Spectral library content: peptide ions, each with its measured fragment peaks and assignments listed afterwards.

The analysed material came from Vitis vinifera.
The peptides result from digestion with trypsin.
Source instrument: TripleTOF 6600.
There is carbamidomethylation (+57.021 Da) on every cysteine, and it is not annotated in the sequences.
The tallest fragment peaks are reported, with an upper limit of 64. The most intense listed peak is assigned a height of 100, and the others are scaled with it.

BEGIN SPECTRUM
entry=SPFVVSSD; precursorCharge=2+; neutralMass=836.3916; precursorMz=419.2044
#	m/z	I	annotation
1	767.434	6
2	704.381	4
3	687.360	4	b7-H2O isotope
4	686.368	11	b7-H2O
5	668.367	9
6	658.365	5
7	617.331	12	b6
8	600.304	4
9	599.335	15	b6-H2O
10	597.305	5
11	572.309	12
12	571.776	4
13	556.312	4
14	530.318	29
15	530.301	41	b5
16	522.775	4
17	513.270	14
18	512.280	4	b5-H2O
19	502.303	10	a5
20	500.260	12
21	488.218	5
22	444.274	9
23	443.264	11	int(PFVV)
24	432.228	9
25	431.233	62	b4
26	403.235	17	a4
27	401.195	32
28	371.159	4
29	357.691	10
30	357.669	8
31	344.199	18	int(PFV)
32	343.160	3
33	332.167	37
34	332.158	51	b3
35	314.154	6	b3-H2O
36	308.117	13
37	308.107	12	y3
38	290.101	7	y3-H2O
39	286.177	4	int(VVS)
40	273.078	6
41	272.186	4
42	272.088	27
43	262.154	4
44	249.129	3
45	247.146	10	int(FV)
46	245.130	13	int(PF)
47	222.077	4
48	221.079	61	y2
49	219.146	3
50	217.134	9	int(PF-CO)
51	203.067	19	y2-H2O
52	187.108	3	int(VS)
53	185.165	13
54	185.094	16	b2
55	175.127	3
56	175.073	18	int(SS)
57	157.100	10	a2
58	157.062	8	int(SS-H2O)
59	147.078	4	int(SS-CO)
60	134.045	100	y1
61	129.105	3
62	120.081	28	F immonium
63	116.033	23	y1-H2O
64	102.177	4
END SPECTRUM
ID confidence: confident

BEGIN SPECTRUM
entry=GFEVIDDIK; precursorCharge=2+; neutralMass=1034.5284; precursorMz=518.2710
#	m/z	I	annotation
1	832.478	8
2	831.448	34	y7
3	814.420	3	y7-NH3
4	813.459	5
5	813.433	7	y7-H2O
6	789.468	4
7	789.444	7
8	789.436	7
9	789.408	4
10	758.347	3	b7-H2O
11	739.437	4
12	703.419	8	y6 isotope
13	703.396	8
14	702.405	33	y6
15	657.363	2
16	603.728	4
17	603.337	40	y5
18	575.335	3
19	572.259	3
20	554.224	3
21	491.232	3
22	490.263	9
23	490.246	13	y4
24	457.231	3	int(EVID)
25	443.240	3
26	443.221	5
27	443.209	5	int(VIDD)
28	433.220	4
29	433.208	4	b4
30	433.196	3
31	375.233	4
32	375.215	4
33	344.146	12	int(IDD)
34	335.150	4
35	334.136	23	b3
36	328.184	3	int(VID)
37	324.324	3
38	322.186	4
39	316.142	3
40	260.198	17	y2
41	229.118	10	int(EV)
42	229.096	3
43	211.109	3	int(EV-H2O)
44	210.022	1
45	209.125	1
46	205.098	39	b2
47	201.124	6	int(EV-CO)
48	201.105	5
49	200.134	1
50	187.147	1
51	185.167	1
52	183.110	5
53	177.102	100	a2
54	173.113	3
55	159.092	1
56	148.076	3
57	147.114	6	y1
58	144.064	2
59	136.075	5
60	130.086	1	y1-NH3
61	129.102	1	y1-H2O
62	121.081	4
63	120.082	52	F immonium
64	102.057	5	E immonium
END SPECTRUM
ID confidence: confident

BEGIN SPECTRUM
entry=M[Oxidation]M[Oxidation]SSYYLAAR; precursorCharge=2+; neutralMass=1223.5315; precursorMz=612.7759
#	m/z	I	annotation
1	1077.485	16	y9
2	1060.563	16
3	1049.534	16
4	999.449	16
5	977.477	16
6	971.588	16
7	930.513	75
8	930.463	100	y8
9	912.440	16	y8-H2O
10	912.434	18
11	908.464	16
12	843.427	43	y7
13	843.408	66
14	828.483	30
15	828.460	43
16	826.468	16
17	825.352	16
18	804.925	18
19	804.422	16
20	757.392	16
21	756.425	57
22	678.315	16
23	665.811	16
24	619.228	16
25	594.368	16
26	593.337	57	y5
27	593.323	43
28	572.799	16
29	561.312	16
30	560.298	16
31	551.275	16
32	526.247	16
33	495.143	16
34	438.264	16
35	430.286	2
36	430.274	30	y4
37	414.731	2
38	396.225	16
39	387.186	16
40	382.105	16	b3
41	357.059	16
42	330.079	16
43	322.978	16
44	317.186	43	y3
45	311.147	16
46	295.083	43
47	295.074	84	b2
48	284.154	16
49	231.090	30
50	231.075	16	b2-CH4SO
51	214.065	16
52	214.048	43
53	203.088	91
54	185.087	16
55	175.120	57	y1
56	173.115	16
57	167.082	16
58	156.095	16
59	150.049	30
60	138.052	30
61	136.074	57	Y immonium
62	129.100	75
63	112.078	16
64	101.073	16
END SPECTRUM
ID confidence: confident

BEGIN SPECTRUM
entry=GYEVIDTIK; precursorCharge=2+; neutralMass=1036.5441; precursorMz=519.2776
#	m/z	I	annotation
1	817.464	39	y7
2	799.452	6	y7-H2O
3	688.421	28	y6
4	670.319	1
5	589.353	25	y5
6	558.293	1
7	558.273	2
8	540.264	3
9	510.272	2	prec-H2O++
10	510.260	1
11	476.268	13	y4
12	458.257	2	y4-H2O
13	449.208	2
14	449.197	3	b4
15	429.233	2	int(VIDT)
16	425.237	1
17	411.224	2
18	361.242	7	y3
19	350.133	12	b3
20	330.165	3	int(IDT)
21	324.188	1
22	312.154	3	int(IDT-H2O)
23	295.183	2	y5++
24	293.111	1	int(YE)
25	260.195	3	y2
26	229.117	4	int(EV)
27	221.091	31	b2
28	217.079	2	int(DT)
29	213.159	1	int(VI)
30	211.106	1	int(EV-H2O)
31	201.123	3	int(EV-CO)
32	193.096	100	a2
33	189.085	1	int(DT-CO)
34	187.145	1
35	185.163	2	int(VI-CO)
36	183.111	3
37	147.112	5	y1
38	136.075	35	Y immonium
39	130.085	3	y1-NH3
40	129.101	1	y1-H2O
41	102.054	3	E immonium
END SPECTRUM
ID confidence: confident

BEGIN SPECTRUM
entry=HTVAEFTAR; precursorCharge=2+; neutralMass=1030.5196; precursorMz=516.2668
#	m/z	I	annotation
1	904.447	20
2	895.440	9
3	895.425	2
4	894.465	38	y8
5	876.477	3
6	876.452	3	y8-H2O
7	860.436	1
8	860.415	2
9	850.435	2
10	793.418	46	y7
11	775.641	1
12	768.368	1	b7-H2O
13	760.414	3
14	759.399	2
15	759.377	1
16	694.351	24	y6
17	690.404	1
18	685.353	1
19	628.799	1
20	623.312	7	y5
21	538.263	2	b5
22	520.251	2	b5-H2O
23	507.260	94	prec-H2O++
24	498.748	2
25	494.267	11	y4
26	485.247	2
27	447.705	1
28	409.212	3	b4
29	347.209	1	y3
30	347.171	1
31	347.160	2
32	338.181	5	b3
33	330.176	2	y3-NH3
34	320.173	3	b3-H2O
35	302.166	5
36	300.152	2	int(VAE)
37	294.153	5
38	292.176	3
39	276.146	5
40	239.113	39	b2
41	232.138	2
42	229.129	3	y2-NH3
43	221.103	2	b2-H2O
44	211.120	6	a2
45	211.115	6
46	201.121	2	int(TV)
47	195.085	10
48	194.092	2
49	193.108	4
50	175.117	11	y1
51	173.128	4	int(TV-CO)
52	173.090	2	int(TA)
53	167.092	2
54	166.097	12
55	159.075	3
56	158.090	4	y1-NH3
57	156.082	1
58	138.064	4
59	120.086	1
60	116.069	1
61	111.072	3	H immonium isotope
62	110.070	100	H immonium
END SPECTRUM
ID confidence: confident

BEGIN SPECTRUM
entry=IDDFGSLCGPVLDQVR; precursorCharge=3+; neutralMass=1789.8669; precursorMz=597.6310
#	m/z	I	annotation
1	1161.497	8	b11
2	1156.577	8	y10
3	1043.547	19	y9
4	1043.506	8
5	1023.583	8
6	966.415	8	b9 isotope
7	965.419	8	b9
8	884.538	8
9	884.532	11
10	883.500	100	y8
11	883.460	20
12	866.465	8	y8-NH3
13	827.558	16
14	826.504	28
15	826.488	55	y7
16	826.466	33
17	793.464	8
18	731.224	12
19	729.455	11
20	729.439	23
21	729.425	38	y6
22	635.280	15
23	635.256	15	b6
24	631.380	15
25	631.336	11
26	630.405	8
27	630.359	83	y5
28	617.265	15	b6-H2O
29	599.271	5
30	517.279	61	y4
31	504.181	11
32	487.225	5
33	435.150	15	int(DDFG)
34	414.239	11
35	413.747	49	y7++
36	402.260	15
37	402.243	30	y3
38	389.406	8
39	373.172	8
40	357.167	5
41	344.144	38	b3
42	275.594	8
43	264.133	8
44	229.118	12	b2
45	200.108	4
46	197.131	19	int(PV)
47	183.117	4
48	175.121	8	y1
49	173.127	8
50	171.113	4
51	169.131	15	int(PV-CO)
52	159.093	4
53	155.078	11	int(GP)
54	141.106	4
55	141.100	4
56	136.074	22
57	133.045	17	C(cam) immonium
58	133.039	23
59	128.106	8
60	127.091	4
61	120.092	8
62	120.082	8	F immonium
63	119.040	4
64	116.017	4
END SPECTRUM
ID confidence: confident